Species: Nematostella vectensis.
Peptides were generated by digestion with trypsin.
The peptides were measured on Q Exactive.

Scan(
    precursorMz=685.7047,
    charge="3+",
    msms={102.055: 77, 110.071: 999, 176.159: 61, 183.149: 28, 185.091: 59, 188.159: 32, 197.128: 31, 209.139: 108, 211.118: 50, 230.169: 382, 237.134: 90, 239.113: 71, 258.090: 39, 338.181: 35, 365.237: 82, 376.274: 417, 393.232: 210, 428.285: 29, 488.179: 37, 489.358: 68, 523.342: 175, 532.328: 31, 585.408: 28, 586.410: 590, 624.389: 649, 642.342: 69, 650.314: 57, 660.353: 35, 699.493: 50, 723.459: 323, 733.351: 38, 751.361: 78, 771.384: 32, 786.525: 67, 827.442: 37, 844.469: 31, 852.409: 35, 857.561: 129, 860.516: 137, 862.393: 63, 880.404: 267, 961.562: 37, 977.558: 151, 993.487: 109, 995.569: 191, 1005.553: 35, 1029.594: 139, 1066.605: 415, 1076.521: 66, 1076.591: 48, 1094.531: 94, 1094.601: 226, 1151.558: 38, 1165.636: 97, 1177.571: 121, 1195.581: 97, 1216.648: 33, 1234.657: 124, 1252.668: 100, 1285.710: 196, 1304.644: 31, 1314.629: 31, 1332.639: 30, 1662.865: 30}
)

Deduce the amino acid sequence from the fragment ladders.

The precursor at m/z 685.7047, charge 3+, has a neutral mass of 2054.092 Da.

y series, reading in from the C-terminus, initial value water plus a proton (19.018):
y1 376.274: +357.256 = K(+229.16)
y2 523.342: +147.068 = F
y3 624.389: +101.047 = T
y4 723.459: +99.070 = V
y5 860.516: +137.057 = H
y6 961.562: +101.046 = T
y ion 1662.865: +701.303 = an unresolved gap
How far from the last y ion to MH+? 392.23 = Y with the terminal +229.16

b ions, from the N-terminus, starting at a proton (1.007):
b1 393.232: +392.225 = Y with the terminal +229.16
b3 650.314: +257.082 = a mass that would fit C(+57.02) + P, or E + Q
b4 751.361: +101.047 = T
b5 880.404: +129.043 = E
b6 993.487: +113.083 = L/I
b7 1094.531: +101.044 = T
b8 1195.581: +101.050 = T
b9 1332.639: +137.058 = H

What the steps support is [+229.1629]-Y[257.082]TELTTHVTFK[+229.1629]; they leave the rest open. L = Leu or Ile.

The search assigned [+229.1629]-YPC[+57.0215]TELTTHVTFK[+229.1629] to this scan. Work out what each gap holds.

257.082 Da is PC[+57.0215], whose residues add up to 257.083.
Peptide mass: 2054.091 Da (calculated).

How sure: firm, 99%
Peaks accounted for: y1 376.27, y2 523.34, y3 624.39, y4 723.46, y5 860.52, y6 961.56, y12 1662.87, b1 393.23, b3 650.31, b4 751.36, b5 880.40, b6 993.49, b7 1094.53, b8 1195.58, b9 1332.64, b4-H2O 733.35, b5-H2O 862.39, b7-H2O 1076.52, b8-H2O 1177.57, b9-H2O 1314.63, a1 365.24, a5 852.41, a9 1304.64, int(HV-CO) 209.14, int(TH-CO) 211.12, int(HV) 237.13, int(TH) 239.11, int(PC[+57.0215]) 258.09, int(THV) 338.18, int(PC[+57.0215]TE) 488.18, imm. E 102.06, imm. H 110.07, tag ion 230.17